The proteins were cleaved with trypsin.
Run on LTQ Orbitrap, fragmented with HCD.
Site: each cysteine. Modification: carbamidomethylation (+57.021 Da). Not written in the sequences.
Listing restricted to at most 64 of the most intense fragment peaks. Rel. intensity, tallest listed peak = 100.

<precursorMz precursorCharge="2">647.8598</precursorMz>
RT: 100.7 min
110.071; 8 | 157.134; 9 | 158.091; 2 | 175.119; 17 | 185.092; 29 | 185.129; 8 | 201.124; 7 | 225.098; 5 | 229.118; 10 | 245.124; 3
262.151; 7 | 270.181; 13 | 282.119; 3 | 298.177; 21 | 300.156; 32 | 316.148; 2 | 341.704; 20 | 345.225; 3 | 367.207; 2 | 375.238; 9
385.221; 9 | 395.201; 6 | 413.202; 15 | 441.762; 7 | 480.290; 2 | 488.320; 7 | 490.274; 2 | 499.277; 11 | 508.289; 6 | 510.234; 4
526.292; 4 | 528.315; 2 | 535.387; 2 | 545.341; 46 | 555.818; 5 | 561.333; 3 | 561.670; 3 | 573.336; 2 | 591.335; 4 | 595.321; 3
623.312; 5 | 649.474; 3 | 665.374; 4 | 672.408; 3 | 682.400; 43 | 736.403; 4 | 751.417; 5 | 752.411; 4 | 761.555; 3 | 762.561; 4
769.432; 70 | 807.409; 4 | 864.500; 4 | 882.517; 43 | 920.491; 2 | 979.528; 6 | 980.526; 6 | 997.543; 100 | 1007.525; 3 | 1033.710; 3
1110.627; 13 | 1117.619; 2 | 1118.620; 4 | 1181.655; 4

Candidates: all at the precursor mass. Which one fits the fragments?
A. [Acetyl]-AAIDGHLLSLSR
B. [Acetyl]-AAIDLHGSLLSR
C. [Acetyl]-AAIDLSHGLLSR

Answer: C

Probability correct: 99%
Fragment ions: 110.071 = immonium H; 157.134 = internal AI-CO; 158.091 = y1-NH3+; 175.119 = y1+; 185.092 = b2+; 185.129 = internal AI; 201.124 = internal LS; 225.098 = internal SH; 229.118 = internal ID; 245.124 = y2-NH3+; 262.151 = y2+; 270.181 = a3+; 282.119 = internal SHG; 298.177 = b3+; 300.156 = internal AID; 316.148 = internal DLS; 341.704 = y6++; 375.238 = y3+; 385.221 = y7++; 395.201 = b8-H2O++; 413.202 = b4+; 441.762 = y8++; 488.320 = y4+; 490.274 = y9-H2O++; 499.277 = y9++; 526.292 = b5+; 528.315 = y5-NH3+; 545.341 = y5+; 555.818 = y10++; 591.335 = y11++; 665.374 = y6-NH3+; 682.400 = y6+; 751.417 = y7-H2O+; 752.411 = y7-NH3+; 769.432 = y7+; 807.409 = b8+; 864.500 = y8-H2O+; 882.517 = y8+; 920.491 = b9+; 979.528 = y9-H2O+; 980.526 = y9-NH3+; 997.543 = y9+; 1110.627 = y10+; 1181.655 = y11+